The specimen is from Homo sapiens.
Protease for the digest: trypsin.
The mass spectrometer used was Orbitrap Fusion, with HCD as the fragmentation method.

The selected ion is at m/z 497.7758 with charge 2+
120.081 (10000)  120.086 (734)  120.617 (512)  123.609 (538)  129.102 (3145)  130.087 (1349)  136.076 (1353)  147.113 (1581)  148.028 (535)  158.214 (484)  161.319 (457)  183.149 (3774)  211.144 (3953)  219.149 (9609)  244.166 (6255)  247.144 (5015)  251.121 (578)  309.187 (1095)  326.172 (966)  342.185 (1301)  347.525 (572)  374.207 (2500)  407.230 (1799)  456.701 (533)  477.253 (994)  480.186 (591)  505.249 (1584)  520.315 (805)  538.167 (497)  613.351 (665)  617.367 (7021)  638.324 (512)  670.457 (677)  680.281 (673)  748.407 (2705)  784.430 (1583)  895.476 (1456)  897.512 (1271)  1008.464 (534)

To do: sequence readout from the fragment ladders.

The precursor ion at m/z 497.7758 carries charge 2+, so its neutral mass is 993.537 Da.

From the C-terminus, the y series, with water plus one proton (19.018) as its origin:
y1 147.113: +128.095 = K
y2 244.166: +97.053 = P
y3 407.230: +163.064 = Y
y4 520.315: +113.085 = L/I
y5 617.367: +97.052 = P
y6 748.407: +131.040 = M
y7 895.476: +147.069 = F
Beyond the last y ion, up to the whole peptide (MH+): 99.07 = V

VFMPLYPK is the matched peptide, and its calculated mass is 993.536 Da. These steps cannot tell L from I.

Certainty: secure
Fragment assignments: imm(F) at 120.081, a(2) at 219.149, y(5) at 617.367, y(2) at 244.166, b(2) at 247.144, internal PL at 211.144, internal PL-CO at 183.149, y(1)-H2O at 129.102, y(6) at 748.407, internal PLY at 374.207, y(3) at 407.230, internal MPLY at 505.249, y(1) at 147.113, y(7) at 895.476, imm(Y) at 136.076, y(1)-NH3 at 130.087, internal MPL at 342.185, y(5)++ at 309.187, y(4) at 520.315